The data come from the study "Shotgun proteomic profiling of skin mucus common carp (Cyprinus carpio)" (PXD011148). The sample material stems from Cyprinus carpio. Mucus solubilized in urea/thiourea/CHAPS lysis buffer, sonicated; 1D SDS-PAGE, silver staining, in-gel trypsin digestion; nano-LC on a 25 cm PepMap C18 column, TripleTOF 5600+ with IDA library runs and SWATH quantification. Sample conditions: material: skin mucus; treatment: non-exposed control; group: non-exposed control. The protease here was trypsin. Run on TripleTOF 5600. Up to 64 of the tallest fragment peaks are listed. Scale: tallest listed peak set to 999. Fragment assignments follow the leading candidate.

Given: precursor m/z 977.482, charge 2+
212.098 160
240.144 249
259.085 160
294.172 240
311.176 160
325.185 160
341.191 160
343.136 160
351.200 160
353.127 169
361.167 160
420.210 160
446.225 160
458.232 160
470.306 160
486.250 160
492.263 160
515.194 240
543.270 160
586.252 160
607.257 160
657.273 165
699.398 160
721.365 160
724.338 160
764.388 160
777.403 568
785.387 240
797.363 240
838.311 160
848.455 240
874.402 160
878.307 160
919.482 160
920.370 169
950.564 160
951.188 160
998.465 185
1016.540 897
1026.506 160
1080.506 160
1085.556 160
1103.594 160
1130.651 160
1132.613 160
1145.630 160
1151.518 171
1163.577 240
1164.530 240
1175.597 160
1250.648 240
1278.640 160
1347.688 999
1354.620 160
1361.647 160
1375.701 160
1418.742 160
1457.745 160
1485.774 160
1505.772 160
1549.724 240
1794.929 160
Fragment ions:
351.200 y3
777.403 y7
848.455 y8
919.482 y9
1016.540 y10
1250.648 y12
1347.688 y13
1549.724 y15
607.257 b6
Best candidate: GSLFSDPSFPAAPESLGFK (prob. 0.90)
Modifications: none | Molecular formula: C91H132N20O28 | Theoretical neutral mass: 1952.9520 Da | Bonds covered: 8 of 18 | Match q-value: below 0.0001 | Residues the ladder does not order: G1-F4, S5-D6, S8-F9, P13-L16, G17-K19